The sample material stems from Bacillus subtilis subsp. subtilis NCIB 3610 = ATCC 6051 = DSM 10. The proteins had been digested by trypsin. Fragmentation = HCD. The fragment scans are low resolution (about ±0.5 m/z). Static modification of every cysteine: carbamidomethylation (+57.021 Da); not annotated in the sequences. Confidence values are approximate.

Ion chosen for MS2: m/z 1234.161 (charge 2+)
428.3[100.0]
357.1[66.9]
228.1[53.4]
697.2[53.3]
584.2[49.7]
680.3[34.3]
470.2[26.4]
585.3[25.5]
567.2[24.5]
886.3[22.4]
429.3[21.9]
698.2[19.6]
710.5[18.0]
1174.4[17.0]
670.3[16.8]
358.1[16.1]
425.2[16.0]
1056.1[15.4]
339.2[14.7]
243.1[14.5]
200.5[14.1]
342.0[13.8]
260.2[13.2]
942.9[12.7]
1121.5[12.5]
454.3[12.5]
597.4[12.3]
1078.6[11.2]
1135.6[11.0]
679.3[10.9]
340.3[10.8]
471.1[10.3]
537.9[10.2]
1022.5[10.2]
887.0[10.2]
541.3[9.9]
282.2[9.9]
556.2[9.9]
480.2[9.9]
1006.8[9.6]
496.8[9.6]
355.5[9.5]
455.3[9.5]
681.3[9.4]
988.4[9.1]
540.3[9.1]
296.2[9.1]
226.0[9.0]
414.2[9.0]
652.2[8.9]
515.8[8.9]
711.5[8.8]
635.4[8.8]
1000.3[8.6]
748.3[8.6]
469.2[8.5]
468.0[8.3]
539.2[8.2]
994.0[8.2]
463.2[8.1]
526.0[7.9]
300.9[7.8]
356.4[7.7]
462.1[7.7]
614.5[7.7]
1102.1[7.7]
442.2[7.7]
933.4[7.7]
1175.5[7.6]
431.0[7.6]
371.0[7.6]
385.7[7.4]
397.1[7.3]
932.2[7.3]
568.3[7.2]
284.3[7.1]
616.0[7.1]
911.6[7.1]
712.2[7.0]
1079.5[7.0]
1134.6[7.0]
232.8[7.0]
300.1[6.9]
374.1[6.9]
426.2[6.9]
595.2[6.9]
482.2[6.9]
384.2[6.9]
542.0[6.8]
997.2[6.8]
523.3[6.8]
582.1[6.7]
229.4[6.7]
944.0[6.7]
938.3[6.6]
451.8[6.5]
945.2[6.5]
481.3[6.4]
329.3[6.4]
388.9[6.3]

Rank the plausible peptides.
* NIELNIPEELQNKFDEIPALK, probability 99%

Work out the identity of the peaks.
228.1 b2, 243.1 y2-NH3, 260.2 y2, 339.2 b3-H2O, 357.1 b3, 358.1 b3 isotope, 428.3 y4, 429.3 y4 isotope, 442.2 a4, 470.2 b4, 471.1 b4 isotope, 523.3 y5-H2O, 541.3 y5, 556.2 a5, 567.2 b5-NH3, 568.3 b5-NH3 isotope, 584.2 b5, 585.3 b5 isotope, 670.3 y6, 679.3 b6-H2O, 680.3 b6-NH3, 681.3 b6-NH3 isotope, 697.2 b6, 698.2 b6 isotope, 1056.1 y18++, 1174.4 y10, 1175.5 y10 isotope

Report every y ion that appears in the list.
y2, y4, y5, y6, y10 and y18.